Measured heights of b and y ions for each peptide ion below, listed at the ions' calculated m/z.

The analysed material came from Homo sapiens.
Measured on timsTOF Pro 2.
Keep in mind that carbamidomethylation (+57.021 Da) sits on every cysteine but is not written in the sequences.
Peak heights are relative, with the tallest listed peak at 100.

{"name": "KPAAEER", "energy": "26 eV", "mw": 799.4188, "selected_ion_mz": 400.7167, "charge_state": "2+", "ms2": [[304.162, 5, "y2"], [368.229, 19, "b4"], [433.204, 13, "y3"], [504.241, 25, "y4"], [575.278, 63, "y5"], [626.314, 9, "b6"], [672.331, 100, "y6"]]}

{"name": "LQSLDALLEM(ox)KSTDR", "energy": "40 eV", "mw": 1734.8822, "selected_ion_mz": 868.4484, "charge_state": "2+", "ms2": [[242.150, 34, "b2"], [329.182, 71, "b3"], [442.266, 33, "b4"], [557.293, 57, "b5"], [628.330, 100, "b6"], [741.414, 31, "b7"], [995.483, 57, "y8"], [1108.567, 43, "y9"]]}

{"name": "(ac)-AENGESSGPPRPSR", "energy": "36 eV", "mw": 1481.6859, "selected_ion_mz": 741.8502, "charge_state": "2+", "ms2": [[243.098, 95, "b2"], [262.151, 18, "y2"], [359.204, 100, "y3"], [414.162, 18, "b4"], [630.237, 49, "b6"], [709.410, 24, "y6"]]}

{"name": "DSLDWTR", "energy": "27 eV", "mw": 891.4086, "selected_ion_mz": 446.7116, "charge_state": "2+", "ms2": [[203.066, 31, "b2"], [276.167, 9, "y2"], [316.150, 10, "b3"], [431.177, 11, "b4"], [462.246, 63, "y3"], [577.273, 100, "y4"], [690.357, 63, "y5"], [777.389, 14, "y6"]]}

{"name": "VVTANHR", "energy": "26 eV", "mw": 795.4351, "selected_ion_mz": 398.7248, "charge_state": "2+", "ms2": [[199.144, 10, "b2"], [312.178, 40, "y2"], [426.221, 31, "y3"], [497.258, 33, "y4"], [598.306, 100, "y5"], [622.331, 9, "b6"], [697.374, 39, "y6"]]}

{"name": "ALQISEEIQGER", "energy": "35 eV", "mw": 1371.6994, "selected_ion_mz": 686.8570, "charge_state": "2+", "ms2": [[313.187, 100, "b3"], [361.183, 54, "y3"], [426.271, 33, "b4"], [489.242, 24, "y4"], [602.326, 26, "y5"], [642.346, 7, "b6"], [731.368, 26, "y6"], [771.388, 7, "b7"], [860.411, 8, "y7"], [947.443, 84, "y8"], [1060.527, 28, "y9"], [1188.585, 7, "y10"]]}

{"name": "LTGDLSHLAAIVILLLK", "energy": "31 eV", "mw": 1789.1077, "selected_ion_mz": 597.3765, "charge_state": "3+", "ms2": [[215.139, 68, "b2"], [260.197, 56, "y2"], [373.281, 49, "y3"], [387.187, 58, "b4"], [486.365, 41, "y4"], [599.449, 27, "y5"], [602.413, 99, "y11++"], [698.517, 28, "y6"], [724.362, 100, "b7"], [759.984, 28, "y14++"], [788.495, 33, "y15++"], [811.602, 55, "y7"], [839.019, 53, "y16++"], [882.639, 27, "y8"], [953.676, 47, "y9"], [979.521, 38, "b10"], [1066.760, 44, "y10"], [1417.841, 27, "b14"]]}

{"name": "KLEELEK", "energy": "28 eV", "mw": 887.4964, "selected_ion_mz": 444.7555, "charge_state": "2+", "ms2": [[242.186, 7, "b2"], [276.155, 23, "y2"], [371.229, 29, "b3"], [389.239, 37, "y3"], [500.271, 8, "b4"], [518.282, 38, "y4"], [613.356, 27, "b5"], [647.325, 100, "y5"], [742.398, 19, "b6"], [760.409, 81, "y6"]]}

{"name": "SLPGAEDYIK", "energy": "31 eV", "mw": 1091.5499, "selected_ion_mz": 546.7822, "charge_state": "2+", "ms2": [[260.197, 93, "y2"], [298.176, 16, "b3"], [423.260, 76, "y3"], [538.287, 78, "y4"], [667.330, 41, "y5"], [738.367, 37, "y6"], [795.388, 100, "y7"], [833.368, 85, "b8"], [892.441, 79, "y8"]]}

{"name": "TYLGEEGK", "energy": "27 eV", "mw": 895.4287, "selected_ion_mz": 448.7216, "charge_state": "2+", "ms2": [[204.134, 4, "y2"], [265.118, 18, "b2"], [333.177, 21, "y3"], [378.202, 10, "b3"], [435.224, 3, "b4"], [462.219, 16, "y4"], [519.241, 77, "y5"], [564.266, 3, "b5"], [632.325, 100, "y6"], [795.388, 11, "y7"]]}

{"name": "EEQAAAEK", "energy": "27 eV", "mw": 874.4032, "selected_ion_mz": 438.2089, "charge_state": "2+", "ms2": [[259.092, 36, "b2"], [276.155, 35, "y2"], [347.193, 57, "y3"], [387.151, 13, "b3"], [418.230, 38, "y4"], [458.188, 16, "b4"], [489.267, 100, "y5"], [617.325, 32, "y6"], [746.368, 8, "y7"]]}